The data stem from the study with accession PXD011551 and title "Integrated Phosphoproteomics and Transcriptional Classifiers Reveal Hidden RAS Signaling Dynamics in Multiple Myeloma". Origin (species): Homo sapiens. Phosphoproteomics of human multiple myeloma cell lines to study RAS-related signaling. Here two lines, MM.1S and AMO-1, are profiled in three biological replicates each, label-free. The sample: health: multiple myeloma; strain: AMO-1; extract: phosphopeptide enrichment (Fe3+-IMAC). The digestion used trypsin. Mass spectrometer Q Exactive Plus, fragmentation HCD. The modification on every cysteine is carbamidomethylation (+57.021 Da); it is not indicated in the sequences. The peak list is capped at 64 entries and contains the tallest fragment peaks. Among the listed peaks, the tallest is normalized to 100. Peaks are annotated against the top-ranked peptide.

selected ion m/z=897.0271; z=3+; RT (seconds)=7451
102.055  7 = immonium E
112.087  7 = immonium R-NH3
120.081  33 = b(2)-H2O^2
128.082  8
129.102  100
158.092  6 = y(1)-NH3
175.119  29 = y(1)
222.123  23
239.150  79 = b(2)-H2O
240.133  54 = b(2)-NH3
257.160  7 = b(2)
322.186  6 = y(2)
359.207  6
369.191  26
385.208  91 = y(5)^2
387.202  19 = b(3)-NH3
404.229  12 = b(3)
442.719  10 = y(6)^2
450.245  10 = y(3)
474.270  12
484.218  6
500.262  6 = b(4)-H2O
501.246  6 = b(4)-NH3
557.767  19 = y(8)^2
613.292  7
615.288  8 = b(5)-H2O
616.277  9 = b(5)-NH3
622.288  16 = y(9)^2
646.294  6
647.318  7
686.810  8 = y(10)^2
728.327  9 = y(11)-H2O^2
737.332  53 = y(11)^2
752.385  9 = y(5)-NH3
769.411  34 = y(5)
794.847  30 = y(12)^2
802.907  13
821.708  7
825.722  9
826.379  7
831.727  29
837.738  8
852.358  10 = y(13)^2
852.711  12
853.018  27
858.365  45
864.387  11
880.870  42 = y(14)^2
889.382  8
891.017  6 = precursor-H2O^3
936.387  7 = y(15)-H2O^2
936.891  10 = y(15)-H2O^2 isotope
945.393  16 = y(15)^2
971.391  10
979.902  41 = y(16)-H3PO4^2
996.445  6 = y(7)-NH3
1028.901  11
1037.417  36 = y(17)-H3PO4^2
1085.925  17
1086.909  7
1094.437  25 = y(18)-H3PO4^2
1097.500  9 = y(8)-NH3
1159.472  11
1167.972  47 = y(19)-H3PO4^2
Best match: QKFNDS(ph)EGDDTEETEDYRQFR [very strong]
Modified residues: phosphorylation on S6 | Elemental formula: C108H158N31O48P | Matched intensity: 66% | Bond coverage: 15 of 20 | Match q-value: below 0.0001